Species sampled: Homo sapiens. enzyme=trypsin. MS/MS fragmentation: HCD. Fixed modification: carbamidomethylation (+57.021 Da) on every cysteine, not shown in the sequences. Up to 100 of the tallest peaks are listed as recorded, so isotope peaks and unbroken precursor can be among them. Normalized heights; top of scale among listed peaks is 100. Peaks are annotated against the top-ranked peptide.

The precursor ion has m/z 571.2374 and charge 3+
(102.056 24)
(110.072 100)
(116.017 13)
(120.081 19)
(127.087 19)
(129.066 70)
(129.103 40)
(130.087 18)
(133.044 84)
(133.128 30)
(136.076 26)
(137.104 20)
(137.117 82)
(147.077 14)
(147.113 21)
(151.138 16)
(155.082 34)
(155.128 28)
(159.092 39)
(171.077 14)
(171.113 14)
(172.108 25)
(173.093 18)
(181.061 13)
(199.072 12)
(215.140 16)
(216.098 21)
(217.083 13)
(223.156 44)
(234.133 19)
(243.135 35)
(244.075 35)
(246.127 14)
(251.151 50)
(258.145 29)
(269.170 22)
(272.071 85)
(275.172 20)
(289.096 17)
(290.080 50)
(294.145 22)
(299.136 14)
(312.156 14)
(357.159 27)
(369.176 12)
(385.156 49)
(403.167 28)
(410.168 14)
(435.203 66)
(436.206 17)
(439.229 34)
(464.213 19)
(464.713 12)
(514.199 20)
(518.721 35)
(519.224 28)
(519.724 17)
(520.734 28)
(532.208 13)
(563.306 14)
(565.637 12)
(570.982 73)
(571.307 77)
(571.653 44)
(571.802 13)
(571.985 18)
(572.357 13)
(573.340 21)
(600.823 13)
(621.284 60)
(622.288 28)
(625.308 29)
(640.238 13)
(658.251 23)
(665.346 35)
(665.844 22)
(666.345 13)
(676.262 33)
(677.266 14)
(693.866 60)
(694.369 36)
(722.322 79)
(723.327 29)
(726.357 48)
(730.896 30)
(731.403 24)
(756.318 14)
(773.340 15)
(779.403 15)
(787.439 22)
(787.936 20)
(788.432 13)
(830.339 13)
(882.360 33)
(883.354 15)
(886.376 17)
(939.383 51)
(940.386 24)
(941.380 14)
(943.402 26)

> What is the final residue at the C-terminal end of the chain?
Lysine (K)

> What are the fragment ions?
y1 +K (147.113), y2 +Q (275.172), y3 +C (435.203), y4 +W (621.284), y6 +CT (882.360), y7 +G (939.383), y8++ +P (518.721), b2 +EC (290.080), b3 +I (403.167), b4 +E (532.208), b6 +SG (676.262), b8 +PG (830.339), y1-H2O (129.103), y1-NH3 (130.087), y2-NH3 (258.145), b2-H2O (272.071), b3-H2O (385.156), b4-H2O (514.199), b6-H2O (658.251), a1 (102.056), internal SGPG (299.136), imm C(cam) (133.044), imm W (159.092), y3 M+1 (436.206), y8++ M+1 (519.224), y8++ M+2 (519.724), y4 M+1 (622.288), b6 M+1 (677.266), y7 M+1 (940.386)

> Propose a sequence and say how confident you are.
{"ECIESGPGCTWCQK": "99%"}

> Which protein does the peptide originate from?
Integrin beta-2 (ITGB2, P05107), residues 35 to 48.

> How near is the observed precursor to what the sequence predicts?
Calc. m/z 571.2339, error +6.0 ppm.

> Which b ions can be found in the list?
b2, b3, b4, b6 and b8.

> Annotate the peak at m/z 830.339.
The m/z 830.339 peak is b8, meaning the first 8 residues (ECIESGPG), charge 1+.